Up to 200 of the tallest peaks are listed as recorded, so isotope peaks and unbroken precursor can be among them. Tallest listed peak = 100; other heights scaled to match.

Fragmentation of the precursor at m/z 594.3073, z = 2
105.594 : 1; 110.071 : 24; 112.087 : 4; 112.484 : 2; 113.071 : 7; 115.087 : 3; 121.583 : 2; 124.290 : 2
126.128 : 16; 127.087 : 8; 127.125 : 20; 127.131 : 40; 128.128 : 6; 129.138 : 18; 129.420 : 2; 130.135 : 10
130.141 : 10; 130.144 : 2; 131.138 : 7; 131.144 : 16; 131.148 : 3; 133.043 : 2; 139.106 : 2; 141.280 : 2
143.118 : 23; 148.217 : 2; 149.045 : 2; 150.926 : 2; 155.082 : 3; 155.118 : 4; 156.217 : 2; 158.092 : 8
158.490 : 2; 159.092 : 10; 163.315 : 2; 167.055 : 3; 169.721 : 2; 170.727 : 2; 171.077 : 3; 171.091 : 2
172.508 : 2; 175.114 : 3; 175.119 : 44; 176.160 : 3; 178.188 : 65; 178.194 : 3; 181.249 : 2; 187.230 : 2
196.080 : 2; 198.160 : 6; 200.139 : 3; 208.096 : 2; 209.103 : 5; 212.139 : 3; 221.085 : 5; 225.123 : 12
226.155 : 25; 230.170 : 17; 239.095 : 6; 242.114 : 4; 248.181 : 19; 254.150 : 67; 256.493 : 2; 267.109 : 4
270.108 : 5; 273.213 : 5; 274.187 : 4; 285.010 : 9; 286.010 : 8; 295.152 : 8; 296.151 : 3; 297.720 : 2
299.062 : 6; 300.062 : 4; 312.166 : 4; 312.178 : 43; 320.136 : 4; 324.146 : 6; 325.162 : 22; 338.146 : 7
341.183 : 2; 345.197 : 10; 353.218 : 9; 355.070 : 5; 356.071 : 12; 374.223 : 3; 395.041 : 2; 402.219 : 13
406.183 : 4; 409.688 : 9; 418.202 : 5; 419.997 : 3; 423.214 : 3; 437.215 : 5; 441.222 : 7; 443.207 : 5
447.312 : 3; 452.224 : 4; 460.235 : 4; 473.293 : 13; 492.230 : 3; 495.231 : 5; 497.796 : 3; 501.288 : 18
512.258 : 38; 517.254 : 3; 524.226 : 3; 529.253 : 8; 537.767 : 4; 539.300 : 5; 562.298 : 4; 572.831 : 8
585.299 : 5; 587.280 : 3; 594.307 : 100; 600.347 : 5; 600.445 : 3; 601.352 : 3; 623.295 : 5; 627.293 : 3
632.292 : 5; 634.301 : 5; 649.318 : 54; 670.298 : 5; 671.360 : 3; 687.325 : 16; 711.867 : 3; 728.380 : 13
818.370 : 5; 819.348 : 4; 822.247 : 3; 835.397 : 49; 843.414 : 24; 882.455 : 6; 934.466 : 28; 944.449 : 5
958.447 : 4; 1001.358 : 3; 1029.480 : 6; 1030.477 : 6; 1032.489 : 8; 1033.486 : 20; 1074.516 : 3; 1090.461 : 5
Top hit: (tmt)-DGVP(ox)GGPGMR (75%)
Observed mass: 1186.600 Da
Marked peaks: R-NH3 immonium at 112.087; tag reporter at 126.128; tag reporter at 127.125; tag reporter at 127.131; tag reporter at 128.128; tag reporter at 129.138; tag reporter at 130.135; tag reporter at 130.141; tag reporter at 130.144; tag reporter at 131.138; tag reporter at 131.144; tag reporter at 131.148; y1-NH3 at 158.092; y1 at 175.119; intact tag at 230.170; b1 at 345.197; a2 at 374.223; b2 at 402.219; y4-NH3 at 443.207; y4 at 460.235; a3 at 473.293; b3 at 501.288; y5 at 517.254; p-H2O^2 at 585.299; p^2 at 594.307; y7-NH3 at 670.298; b5 at 671.360; y7 at 687.325; b6 at 728.380; y9 at 843.414; b8 at 882.455

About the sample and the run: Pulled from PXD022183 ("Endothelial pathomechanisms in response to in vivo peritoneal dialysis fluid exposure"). Species: Homo sapiens. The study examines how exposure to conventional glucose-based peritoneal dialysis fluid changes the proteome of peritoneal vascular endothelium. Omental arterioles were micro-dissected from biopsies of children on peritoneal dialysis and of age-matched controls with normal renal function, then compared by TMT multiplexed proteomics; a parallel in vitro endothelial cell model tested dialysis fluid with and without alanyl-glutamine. Protease: trypsin. Instrument used: Q Exactive. Fragmentation used: HCD.